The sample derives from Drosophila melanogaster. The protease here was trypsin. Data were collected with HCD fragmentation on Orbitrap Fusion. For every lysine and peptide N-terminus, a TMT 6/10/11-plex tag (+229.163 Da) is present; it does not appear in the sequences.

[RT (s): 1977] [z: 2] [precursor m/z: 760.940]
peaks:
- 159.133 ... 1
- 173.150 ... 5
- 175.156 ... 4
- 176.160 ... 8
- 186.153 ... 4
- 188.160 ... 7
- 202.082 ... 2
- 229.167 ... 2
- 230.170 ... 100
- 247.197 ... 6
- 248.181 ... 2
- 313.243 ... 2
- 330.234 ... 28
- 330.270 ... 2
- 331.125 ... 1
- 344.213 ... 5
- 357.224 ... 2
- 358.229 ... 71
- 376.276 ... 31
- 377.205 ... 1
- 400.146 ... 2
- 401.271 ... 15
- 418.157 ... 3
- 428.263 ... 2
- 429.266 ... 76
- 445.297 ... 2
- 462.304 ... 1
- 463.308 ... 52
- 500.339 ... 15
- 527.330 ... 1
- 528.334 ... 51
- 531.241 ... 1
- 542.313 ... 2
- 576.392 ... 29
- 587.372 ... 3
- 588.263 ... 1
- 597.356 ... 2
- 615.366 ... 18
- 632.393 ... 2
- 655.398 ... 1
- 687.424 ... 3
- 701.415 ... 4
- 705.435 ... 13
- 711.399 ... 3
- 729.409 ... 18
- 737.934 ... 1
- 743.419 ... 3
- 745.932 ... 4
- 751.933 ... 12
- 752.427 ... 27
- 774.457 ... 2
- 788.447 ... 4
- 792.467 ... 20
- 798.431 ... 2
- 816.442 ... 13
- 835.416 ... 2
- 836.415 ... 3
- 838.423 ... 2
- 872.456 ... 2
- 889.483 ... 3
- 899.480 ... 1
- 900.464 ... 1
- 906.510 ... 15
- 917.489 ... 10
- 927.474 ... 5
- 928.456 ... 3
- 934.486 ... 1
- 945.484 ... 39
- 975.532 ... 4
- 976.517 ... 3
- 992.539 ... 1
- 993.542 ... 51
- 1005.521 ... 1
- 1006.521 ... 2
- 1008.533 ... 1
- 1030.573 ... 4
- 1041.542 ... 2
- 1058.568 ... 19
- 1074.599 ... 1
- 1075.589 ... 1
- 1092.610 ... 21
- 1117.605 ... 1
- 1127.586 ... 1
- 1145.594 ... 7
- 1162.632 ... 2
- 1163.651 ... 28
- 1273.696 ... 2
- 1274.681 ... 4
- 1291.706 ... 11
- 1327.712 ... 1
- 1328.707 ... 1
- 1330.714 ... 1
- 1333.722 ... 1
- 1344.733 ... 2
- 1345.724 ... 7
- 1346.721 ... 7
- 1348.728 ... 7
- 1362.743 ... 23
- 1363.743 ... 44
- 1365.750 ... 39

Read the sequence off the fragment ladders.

Precursor record: m/z 760.940 | charge 2+ | neutral mass 1519.865 Da.

y ladder as read from the C-terminus, with water plus a proton (19.018) as the base:
y1 376.276: +357.258 = K(+229.16)
y2 463.308: +87.032 = S
y3 576.392: +113.084 = L/I
y4 705.435: +129.043 = E
y5 792.467: +87.032 = S
y6 906.510: +114.043 = N
y7 993.542: +87.032 = S
y8 1092.610: +99.068 = V
y9 1163.651: +71.041 = A
From the last y ion to the intact peptide (MH+): 357.22 = Q with the terminal +229.16

The b series goes from the N-terminus, and its starting value is a proton (1.007):
b1 358.229: +357.222 = Q with the terminal +229.16
b2 429.266: +71.037 = A
b3 528.334: +99.068 = V
b4 615.366: +87.032 = S
b5 729.409: +114.043 = N
b6 816.442: +87.033 = S
b7 945.484: +129.042 = E
b8 1058.568: +113.084 = L/I
b9 1145.594: +87.026 = S
(MH+ - H2O) less the final b ion: 357.27 = K(+229.16)

The match is QAVSNSEISK (calculated mass 1519.861 Da). Caveat: nothing in these steps tells L from I.

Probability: 0.99
Peak annotations:
376.276 y1
463.308 y2
576.392 y3
705.435 y4
792.467 y5
906.510 y6
993.542 y7
1092.610 y8
1163.651 y9
358.229 b1
429.266 b2
528.334 b3
615.366 b4
729.409 b5
816.442 b6
945.484 b7
1058.568 b8
1145.594 b9
445.297 y2-H2O
687.424 y4-H2O
774.457 y5-H2O
889.483 y6-NH3
975.532 y7-H2O
976.517 y7-NH3
1074.599 y8-H2O
1075.589 y8-NH3
597.356 b4-H2O
711.399 b5-H2O
798.431 b6-H2O
927.474 b7-H2O
928.456 b7-NH3
1041.542 b8-NH3
1127.586 b9-H2O
330.234 a1
401.271 a2
500.339 a3
587.372 a4
701.415 a5
788.447 a6
917.489 a7
1030.573 a8
1117.605 a9
751.933 precursor-H2O 2+
752.427 precursor-NH3 2+
202.082 internal-SN
331.125 internal-NSE
418.157 internal-SNSE
230.170 whole tag